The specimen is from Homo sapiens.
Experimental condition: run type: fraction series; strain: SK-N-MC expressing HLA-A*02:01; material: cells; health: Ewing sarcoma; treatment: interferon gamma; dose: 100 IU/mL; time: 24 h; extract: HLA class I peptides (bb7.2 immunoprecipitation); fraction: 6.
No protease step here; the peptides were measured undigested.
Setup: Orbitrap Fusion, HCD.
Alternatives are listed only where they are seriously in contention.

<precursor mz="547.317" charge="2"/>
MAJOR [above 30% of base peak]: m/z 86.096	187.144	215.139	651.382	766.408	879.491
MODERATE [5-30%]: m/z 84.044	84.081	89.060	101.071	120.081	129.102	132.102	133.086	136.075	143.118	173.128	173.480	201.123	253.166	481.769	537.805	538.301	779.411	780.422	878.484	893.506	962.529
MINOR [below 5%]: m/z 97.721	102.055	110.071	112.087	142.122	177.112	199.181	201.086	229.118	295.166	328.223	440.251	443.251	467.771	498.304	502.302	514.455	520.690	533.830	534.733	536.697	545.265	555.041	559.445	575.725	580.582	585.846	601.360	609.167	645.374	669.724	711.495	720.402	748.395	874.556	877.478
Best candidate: TLLDLRSYL 99%
Explained intensity: 65%; Observed mass: 1092.619 Da
What each peak is:
m/z 86.096: imm(L/I)
m/z 112.087: imm(R-NH3)
m/z 132.102: y1
m/z 136.075: imm(Y)
m/z 187.144: a2
m/z 201.123: LD-CO internal
m/z 215.139: b2
m/z 229.118: LD internal
m/z 295.166: y2
m/z 328.223: b3
m/z 440.251: y7++
m/z 443.251: b4
m/z 481.769: b8++
m/z 498.304: LDLR internal
m/z 538.301: y4
m/z 651.382: y5
m/z 748.395: y6-H2O
m/z 766.408: y6
m/z 879.491: y7
m/z 962.529: b8